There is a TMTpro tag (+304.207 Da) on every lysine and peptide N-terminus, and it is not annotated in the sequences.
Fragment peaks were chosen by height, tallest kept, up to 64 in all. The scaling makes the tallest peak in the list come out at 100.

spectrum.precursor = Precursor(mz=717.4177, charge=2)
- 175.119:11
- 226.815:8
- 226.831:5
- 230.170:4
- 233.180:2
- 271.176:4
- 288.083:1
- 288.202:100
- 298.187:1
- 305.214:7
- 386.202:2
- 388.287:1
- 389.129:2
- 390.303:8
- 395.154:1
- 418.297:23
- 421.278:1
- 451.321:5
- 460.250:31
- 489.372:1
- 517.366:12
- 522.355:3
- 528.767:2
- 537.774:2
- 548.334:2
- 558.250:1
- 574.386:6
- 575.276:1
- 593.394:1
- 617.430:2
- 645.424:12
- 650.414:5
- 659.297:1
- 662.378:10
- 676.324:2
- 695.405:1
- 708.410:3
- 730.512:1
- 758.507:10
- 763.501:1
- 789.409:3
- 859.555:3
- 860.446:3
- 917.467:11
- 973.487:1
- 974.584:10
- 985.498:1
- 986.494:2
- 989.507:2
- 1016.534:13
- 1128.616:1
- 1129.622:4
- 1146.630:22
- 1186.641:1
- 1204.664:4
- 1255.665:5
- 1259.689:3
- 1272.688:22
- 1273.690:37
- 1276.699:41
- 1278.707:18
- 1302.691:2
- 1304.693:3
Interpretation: LVGALTDGDIR (99%)
Modifications: only the fixed ones
Formula: C56[13C]7H109N15[15N]2O20
Error: -0.1 ppm
Bond coverage: 9 of 10
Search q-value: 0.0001
Order taken from the database: G8-D9
Peak identities:
| m/z | ion |
|---|---|
| 175.12 | y1 |
| 288.20 | y2 |
| 460.25 | y4 |
| 575.28 | y5 |
| 676.32 | y6 |
| 789.41 | y7 |
| 860.45 | y8 |
| 917.47 | y9 |
| 1016.53 | y10 |
| 418.30 | b1 |
| 517.37 | b2 |
| 574.39 | b3 |
| 645.42 | b4 |
| 758.51 | b5 |
| 859.56 | b6 |
| 974.58 | b7 |
| 1146.63 | b9 |
| 271.18 | y2-NH3 |
| 386.20 | y3-NH3 |
| 558.25 | y5-NH3 |
| 659.30 | y6-NH3 |
| 1128.62 | b9-H2O |
| 390.30 | a1 |
| 489.37 | a2 |
| 617.43 | a4 |
| 730.51 | a5 |
| 708.41 | prec-H2O^2 |
| 288.08 | int DGD |
| 389.13 | int TDGD |
| 305.21 | cleaved tag |

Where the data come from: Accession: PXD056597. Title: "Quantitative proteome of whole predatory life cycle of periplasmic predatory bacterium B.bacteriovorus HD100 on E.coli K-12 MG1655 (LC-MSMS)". Source organism: Bdellovibrio bacteriovorus HD100. Digestion enzyme: trypsin. Mass spectrometer used: Orbitrap Fusion Lumos.